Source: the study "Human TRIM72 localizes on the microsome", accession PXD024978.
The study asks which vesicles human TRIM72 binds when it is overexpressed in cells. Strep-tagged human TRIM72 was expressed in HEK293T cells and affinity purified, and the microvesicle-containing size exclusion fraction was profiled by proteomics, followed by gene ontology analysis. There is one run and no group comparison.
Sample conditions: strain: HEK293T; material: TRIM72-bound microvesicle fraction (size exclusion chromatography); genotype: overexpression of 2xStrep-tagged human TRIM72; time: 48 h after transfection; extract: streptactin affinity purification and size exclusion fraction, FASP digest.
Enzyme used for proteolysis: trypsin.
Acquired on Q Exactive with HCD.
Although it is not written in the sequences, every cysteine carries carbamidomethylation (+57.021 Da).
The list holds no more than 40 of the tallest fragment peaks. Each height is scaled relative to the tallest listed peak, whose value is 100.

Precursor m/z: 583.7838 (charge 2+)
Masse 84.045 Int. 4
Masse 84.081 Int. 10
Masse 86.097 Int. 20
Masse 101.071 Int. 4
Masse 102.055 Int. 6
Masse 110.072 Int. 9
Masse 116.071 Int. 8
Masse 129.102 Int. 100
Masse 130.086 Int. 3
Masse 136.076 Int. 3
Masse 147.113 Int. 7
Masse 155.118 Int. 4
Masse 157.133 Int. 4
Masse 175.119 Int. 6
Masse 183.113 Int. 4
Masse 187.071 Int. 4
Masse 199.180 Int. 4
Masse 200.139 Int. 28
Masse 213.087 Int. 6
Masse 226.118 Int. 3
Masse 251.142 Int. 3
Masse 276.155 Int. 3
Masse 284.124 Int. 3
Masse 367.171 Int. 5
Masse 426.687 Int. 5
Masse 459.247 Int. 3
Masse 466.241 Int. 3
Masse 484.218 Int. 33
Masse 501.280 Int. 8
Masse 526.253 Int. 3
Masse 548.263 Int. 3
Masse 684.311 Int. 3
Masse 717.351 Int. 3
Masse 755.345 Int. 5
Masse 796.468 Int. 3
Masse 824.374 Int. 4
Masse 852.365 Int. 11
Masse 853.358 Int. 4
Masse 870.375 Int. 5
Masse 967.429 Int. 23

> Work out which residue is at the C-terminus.
Proline, P.

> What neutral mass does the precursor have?
Neutral mass: 1165.553 Da; formula: (m/z − 1.00728) × 2.

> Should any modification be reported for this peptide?
Modifications to report: none.

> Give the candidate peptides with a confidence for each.
AKPDASMVGGHP
Estimated confidence: near certain
Runners-up: none in contention

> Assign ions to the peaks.
116.071: y(1)
367.171: y(4)
466.241: y(5)
684.311: y(7)
755.345: y(8)
870.375: y(9)
967.429: y(10)
484.218: y(10) 2+
548.263: y(11) 2+
200.139: b(2)
526.253: b(11) 2+
852.365: y(9)-H2O
426.687: y(9)-H2O 2+
183.113: b(2)-NH3
284.124: int(PDA)
84.081: imm(K-NH3)
110.072: imm(H)

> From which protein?
Palmitoyltransferase ZDHHC18 (ZDHHC18, Q9NUE0), residues 377 to 388.

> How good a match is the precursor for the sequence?
Referenced to the computed m/z of 583.7848, the error is -1.7 ppm.